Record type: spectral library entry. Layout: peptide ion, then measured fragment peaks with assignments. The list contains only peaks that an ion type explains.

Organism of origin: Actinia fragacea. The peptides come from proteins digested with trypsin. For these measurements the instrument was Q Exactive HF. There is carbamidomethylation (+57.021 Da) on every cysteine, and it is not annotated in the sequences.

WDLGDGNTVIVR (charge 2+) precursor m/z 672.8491
'159.091','737' "imm W";
'175.119','384' "y1";
'274.117','107' "a2";
'274.186','344' "y2";
'302.112','536' "b2";
'387.270','172' "y3";
'486.338','142' "y4";
'587.386','131' "y5";
'758.450','591' "y7";
'873.475','323' "y8";
'930.497','999' "y9";
'1043.581','615' "y10";
'1158.608','383' "y11"
Chance of being right: 0.99

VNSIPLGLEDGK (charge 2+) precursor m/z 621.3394
'129.102','153' "y1-H2O";
'147.112','90' "y1";
'197.091','73' "b2-NH3";
'202.082','70' "internal-NS";
'204.134','80' "y2";
'214.118','322' "b2";
'268.165','66' "internal-PLG";
'283.139','480' "b3-H2O";
'301.150','373' "b3";
'448.201','130' "y4";
'510.290','67' "internal-PLGLE";
'618.307','196' "y6";
'625.318','107' "internal-PLGLED";
'731.390','74' "y7";
'810.434','86' "y8-H2O";
'828.443','999' "y8";
'1028.563','104' "y10"
Chance of being right: 0.99

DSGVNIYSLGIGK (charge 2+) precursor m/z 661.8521
'129.102','449' "y1-H2O";
'130.086','191' "y1-NH3";
'136.075','407' "imm Y";
'147.112','292' "y1";
'185.055','284' "b2-H2O";
'200.139','158' "internal-NI-CO";
'203.066','173' "b2";
'204.134','410' "y2";
'228.134','160' "internal-NI";
'242.076','773' "b3-H2O";
'260.087','474' "b3";
'271.139','152' "internal-GVN";
'331.160','389' "a4";
'359.155','132' "b4";
'374.239','402' "y4";
'456.171','129' "b5-NH3";
'487.323','270' "y5";
'574.354','449' "y6";
'737.416','999' "y7";
'850.502','290' "y8";
'964.543','764' "y9"
Chance of being right: 0.99

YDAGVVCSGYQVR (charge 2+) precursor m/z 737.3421
'136.075','353' "imm Y";
'175.118','104' "y1";
'228.134','158' "internal-QV";
'244.092','140' "internal-DAG";
'251.102','121' "a2";
'279.097','264' "b2";
'343.160','125' "internal-DAGV";
'350.133','108' "b3";
'389.142','82' "b4-H2O";
'407.154','238' "b4";
'478.228','113' "a5";
'506.220','118' "b5";
'622.330','77' "y5";
'709.358','195' "y6";
'869.390','757' "y7";
'968.457','999' "y8";
'1067.521','102' "y9";
'1124.545','219' "y10";
'1195.581','90' "y11"
Chance of being right: 0.99

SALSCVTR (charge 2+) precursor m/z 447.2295
'131.081','601' "a2";
'159.076','401' "b2";
'175.119','355' "y1";
'375.234','118' "y3";
'535.264','312' "y4";
'622.296','999' "y5";
'735.380','481' "y6"
Chance of being right: 0.99